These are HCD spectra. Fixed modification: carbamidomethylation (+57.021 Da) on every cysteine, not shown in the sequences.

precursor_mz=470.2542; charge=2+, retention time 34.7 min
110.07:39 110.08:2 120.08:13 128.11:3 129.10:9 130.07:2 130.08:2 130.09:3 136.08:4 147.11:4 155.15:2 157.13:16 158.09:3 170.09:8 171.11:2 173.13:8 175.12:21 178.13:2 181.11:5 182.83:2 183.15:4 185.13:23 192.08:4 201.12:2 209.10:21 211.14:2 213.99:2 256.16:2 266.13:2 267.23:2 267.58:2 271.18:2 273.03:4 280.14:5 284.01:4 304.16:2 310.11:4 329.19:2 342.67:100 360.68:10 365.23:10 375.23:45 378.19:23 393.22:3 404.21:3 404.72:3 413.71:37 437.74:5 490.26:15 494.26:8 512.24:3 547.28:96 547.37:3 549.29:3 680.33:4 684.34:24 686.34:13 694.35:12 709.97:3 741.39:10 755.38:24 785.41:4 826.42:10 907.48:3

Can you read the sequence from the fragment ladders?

Precursor record: m/z 470.2542 | charge 2+ | neutral mass 938.494 Da.

y series from the C-terminal end, starting value H2O + H+ (19.018):
y1 175.12: +156.10 = R
y3 375.23: +200.11 = a gap (could be L/I + S, or T + V, in either order)
y4 490.26: +115.03 = a gap consistent with D
y5 547.28: +57.02 = G
y6 684.34: +137.06 = H
y7 755.38: +71.04 = A
y8 826.42: +71.04 = A
MH+ exceeds the last y ion by 113.08, corresponding to L/I

b ions, from the N-terminus, starting at a proton (1.007):
b2 185.13: +184.12 = a gap (could be A + L/I, in either order)
b3 256.16: +71.03 = A
b4 393.22: +137.06 = H

The steps fix LAAHG{115.03}{200.11}R, where a mass stands for residues that they leave open. Leu and Ile weigh the same, so both are written L.

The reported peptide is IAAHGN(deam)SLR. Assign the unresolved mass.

N(deam) accounts for the 115.03 gap (calc. 115.027).
SL accounts for the 200.11 gap (calc. 200.116).
Its calculated mass is 938.493 Da, and the precursor gives 938.494.

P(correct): 0.99
Peak labels: 110.07 H immonium, 157.13 a2, 158.09 y1-NH3, 173.13 internal SL-CO, 175.12 y1, 181.11 internal AH-CO, 185.13 b2, 201.12 internal SL, 209.10 internal AH, 256.16 b3, 266.13 internal AHG, 271.18 y2-NH3, 280.14 internal AAH, 310.11 internal HGN(deam), 342.67 y6++, 365.23 a4, 375.23 y3, 378.19 y7++, 393.22 b4, 413.71 y8++, 490.26 y4, 547.28 y5, 684.34 y6, 755.38 y7, 826.42 y8